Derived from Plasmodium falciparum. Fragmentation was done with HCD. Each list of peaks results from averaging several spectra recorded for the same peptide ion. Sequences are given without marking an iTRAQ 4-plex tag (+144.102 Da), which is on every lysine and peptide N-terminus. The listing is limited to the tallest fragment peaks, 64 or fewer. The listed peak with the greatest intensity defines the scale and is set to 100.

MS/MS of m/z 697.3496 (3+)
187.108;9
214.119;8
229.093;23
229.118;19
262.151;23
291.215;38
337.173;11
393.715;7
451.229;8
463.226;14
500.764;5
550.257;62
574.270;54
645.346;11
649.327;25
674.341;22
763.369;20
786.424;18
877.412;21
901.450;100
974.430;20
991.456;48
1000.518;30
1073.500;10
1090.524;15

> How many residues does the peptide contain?
Residues: 18.

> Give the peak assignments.
262.15  y2+
463.23  y4+
550.26  y5+
649.33  y6+
763.37  y7+
877.41  y8+
991.46  y9+
1090.52  y10+
574.27  b4+
786.42  b6+
901.45  b7+
1000.52  b8+
974.43  y9-NH3+
1073.50  y10-NH3+
187.11  internal VS
214.12  internal NV
229.09  internal NN
229.12  internal LD

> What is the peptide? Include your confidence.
{"NNSNVLDVVNNNVSSNSR": 0.99}

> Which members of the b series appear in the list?
b4, b6, b7 and b8.